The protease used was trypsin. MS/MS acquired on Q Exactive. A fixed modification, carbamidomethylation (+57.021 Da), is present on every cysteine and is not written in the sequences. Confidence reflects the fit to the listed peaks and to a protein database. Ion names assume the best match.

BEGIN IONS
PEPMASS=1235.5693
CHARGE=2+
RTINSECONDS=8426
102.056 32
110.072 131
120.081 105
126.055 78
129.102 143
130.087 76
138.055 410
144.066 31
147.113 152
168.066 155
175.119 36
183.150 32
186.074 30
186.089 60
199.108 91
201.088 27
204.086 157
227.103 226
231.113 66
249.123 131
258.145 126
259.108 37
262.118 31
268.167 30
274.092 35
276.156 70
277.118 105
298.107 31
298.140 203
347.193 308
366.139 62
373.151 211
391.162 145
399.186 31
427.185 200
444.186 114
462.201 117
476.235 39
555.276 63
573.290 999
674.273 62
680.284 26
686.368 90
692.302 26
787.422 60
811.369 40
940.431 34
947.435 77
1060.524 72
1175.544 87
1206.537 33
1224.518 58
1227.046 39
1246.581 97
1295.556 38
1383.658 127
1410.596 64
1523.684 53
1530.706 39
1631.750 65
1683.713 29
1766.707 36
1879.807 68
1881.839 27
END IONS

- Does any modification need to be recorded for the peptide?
  None to report.

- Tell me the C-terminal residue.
  Lysine, symbol K.

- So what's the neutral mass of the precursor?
  That works out to 2469.124 Da: (m/z − 1.00728) × 2.

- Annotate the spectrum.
  573.290 (y5+), 347.193 (y3+), 227.103 (int. PE), 373.151 (b3-H2O+), 298.140 (int. PEA), 427.185 (int. PEAE), 147.113 (y1+), 391.162 (b3+), 129.102 (y1-H2O+), 249.123 (a2+), 110.072 (immonium H), 1383.658 (y12+), 258.145 (y2-H2O+), 462.201 (b4+), 444.186 (b4-H2O+), 120.081 (immonium F), 277.118 (b2+), 1246.581 (y11+), 199.108 (int. PE-CO), 686.368 (y6+), 1175.544 (y10+), 947.435 (y8+), 130.087 (y1-NH3+), 1060.524 (y9+), 276.156 (y2+), 1879.807 (b16-H2O+), 1631.750 (y14+), 1410.596 (b12+), 555.276 (y5-H2O+), 674.273 (b6-H2O+), 186.089 (int. NA), 787.422 (y7+), 1224.518 (b10+), 1523.684 (b13+), 476.235 (y4+), 1227.046 (p-NH3++), 1530.706 (y13+), 1295.556 (b11+), 259.108 (b2-H2O+), 940.431 (y16++), 1206.537 (b10-H2O+), 102.056 (a1+), 262.118 (int. FN), 1683.713 (b14+), 201.088 (int. AE)

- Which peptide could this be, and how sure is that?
  EFNAETFTFHADLCTLPEAEK (prob. 99%)